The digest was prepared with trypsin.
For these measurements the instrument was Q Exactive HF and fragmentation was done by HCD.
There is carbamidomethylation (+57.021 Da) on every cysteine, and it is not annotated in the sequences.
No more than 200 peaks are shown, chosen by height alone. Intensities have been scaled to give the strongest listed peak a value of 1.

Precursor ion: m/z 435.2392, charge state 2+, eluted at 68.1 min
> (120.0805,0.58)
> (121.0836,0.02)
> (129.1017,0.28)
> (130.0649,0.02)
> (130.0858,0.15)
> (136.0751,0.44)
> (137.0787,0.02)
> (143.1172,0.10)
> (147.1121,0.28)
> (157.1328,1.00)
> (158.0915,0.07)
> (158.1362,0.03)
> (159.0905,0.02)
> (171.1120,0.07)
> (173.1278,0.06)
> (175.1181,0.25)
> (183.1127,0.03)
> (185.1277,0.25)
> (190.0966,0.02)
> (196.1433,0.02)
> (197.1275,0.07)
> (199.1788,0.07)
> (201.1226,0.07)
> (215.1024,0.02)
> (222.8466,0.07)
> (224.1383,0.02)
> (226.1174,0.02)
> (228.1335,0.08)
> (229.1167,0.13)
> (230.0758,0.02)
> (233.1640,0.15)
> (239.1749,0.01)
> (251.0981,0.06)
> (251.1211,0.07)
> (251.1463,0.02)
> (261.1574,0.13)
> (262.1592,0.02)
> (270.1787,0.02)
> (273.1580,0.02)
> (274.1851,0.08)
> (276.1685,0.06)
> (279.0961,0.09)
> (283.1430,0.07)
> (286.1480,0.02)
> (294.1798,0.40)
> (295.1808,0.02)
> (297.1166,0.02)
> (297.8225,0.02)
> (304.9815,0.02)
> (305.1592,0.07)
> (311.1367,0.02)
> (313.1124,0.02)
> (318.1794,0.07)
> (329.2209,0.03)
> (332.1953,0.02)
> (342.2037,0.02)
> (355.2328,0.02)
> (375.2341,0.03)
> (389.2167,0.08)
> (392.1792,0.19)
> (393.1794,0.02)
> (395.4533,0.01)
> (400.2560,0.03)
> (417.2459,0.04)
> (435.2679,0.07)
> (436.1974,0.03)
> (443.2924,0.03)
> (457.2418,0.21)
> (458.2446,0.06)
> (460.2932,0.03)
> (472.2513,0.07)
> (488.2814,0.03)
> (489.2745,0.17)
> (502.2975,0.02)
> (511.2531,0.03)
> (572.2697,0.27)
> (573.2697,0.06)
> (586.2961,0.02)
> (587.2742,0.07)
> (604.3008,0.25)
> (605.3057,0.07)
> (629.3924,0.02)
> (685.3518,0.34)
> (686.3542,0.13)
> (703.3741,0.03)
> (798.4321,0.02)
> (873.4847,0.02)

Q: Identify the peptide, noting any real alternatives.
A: ALIDYFK - 98%

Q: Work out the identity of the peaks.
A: 120.0805 -> imm. F; 121.0836 -> imm. F M+1; 129.1017 -> y1-18; 130.0858 -> y1-17; 136.0751 -> imm. Y; 137.0787 -> imm. Y M+1; 147.1121 -> y1; 157.1328 -> a2; 158.1362 -> a2 M+1; 185.1277 -> b2; 201.1226 -> int(ID-28); 229.1167 -> int(ID); 276.1685 -> y2-18; 279.0961 -> int(DY); 283.1430 -> int(YF-28); 294.1798 -> y2; 295.1808 -> y2 M+1; 311.1367 -> int(YF); 342.2037 -> int(LID); 392.1792 -> int(IDY); 393.1794 -> int(IDY) M+1; 457.2418 -> y3; 458.2446 -> y3 M+1; 572.2697 -> y4; 573.2697 -> y4 M+1; 685.3518 -> y5; 686.3542 -> y5 M+1; 798.4321 -> y6
Looks chimeric with: FLAVGLVDNTVR [z=3] - 175.1181 -> y1; 261.1574 -> b2; 274.1851 -> y2; 332.1953 -> b3; 375.2341 -> y3; 488.2814 -> b5; 489.2745 -> y4; 604.3008 -> y5; 703.3741 -> y6